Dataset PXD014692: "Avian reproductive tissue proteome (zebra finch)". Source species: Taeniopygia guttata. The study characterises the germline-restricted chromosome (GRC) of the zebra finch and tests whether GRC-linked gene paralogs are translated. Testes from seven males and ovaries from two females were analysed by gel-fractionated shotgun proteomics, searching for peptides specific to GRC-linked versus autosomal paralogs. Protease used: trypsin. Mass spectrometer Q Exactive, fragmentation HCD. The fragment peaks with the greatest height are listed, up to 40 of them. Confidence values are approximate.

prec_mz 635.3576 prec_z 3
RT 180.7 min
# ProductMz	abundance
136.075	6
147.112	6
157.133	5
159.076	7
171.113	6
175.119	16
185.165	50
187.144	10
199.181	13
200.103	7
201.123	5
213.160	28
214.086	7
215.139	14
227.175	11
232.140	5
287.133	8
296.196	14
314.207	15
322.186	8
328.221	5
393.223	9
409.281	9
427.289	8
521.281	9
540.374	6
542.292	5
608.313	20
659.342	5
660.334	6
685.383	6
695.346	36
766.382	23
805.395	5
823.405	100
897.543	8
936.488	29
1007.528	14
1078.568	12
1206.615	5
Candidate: LVTLISAQAALGASSQAFR (99%)
Calculated monoisotopic mass: 1903.0527 Da
Share of listed intensity explained: 91%
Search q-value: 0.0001
Observed mass: 1903.051 Da
Residues the ladder does not order: L1-V2, S6-A7
Explained peaks: 159.076 [int(SA)], 171.113 [int(LG)], 175.119 [y1+], 185.165 [a2+], 187.144 [int(TL-CO)], 199.181 [int(LI-CO)], 200.103 [int(AQ)], 201.123 [int(VT)], 213.160 [b2+], 215.139 [int(TL)], 227.175 [int(LI)], 287.133 [int(SAQ)], 296.196 [b3-H2O+], 314.207 [b3+], 322.186 [y2+], 328.221 [int(TLI)], 393.223 [y3+], 409.281 [b4-H2O+], 427.289 [b4+], 521.281 [y4+], 540.374 [b5+], 608.313 [y5+], 695.346 [y6+], 766.382 [y7+], 805.395 [y8-H2O+], 823.405 [y8+], 897.543 [b9+], 936.488 [y9+], 1007.528 [y10+], 1078.568 [y11+], 1206.615 [y12+]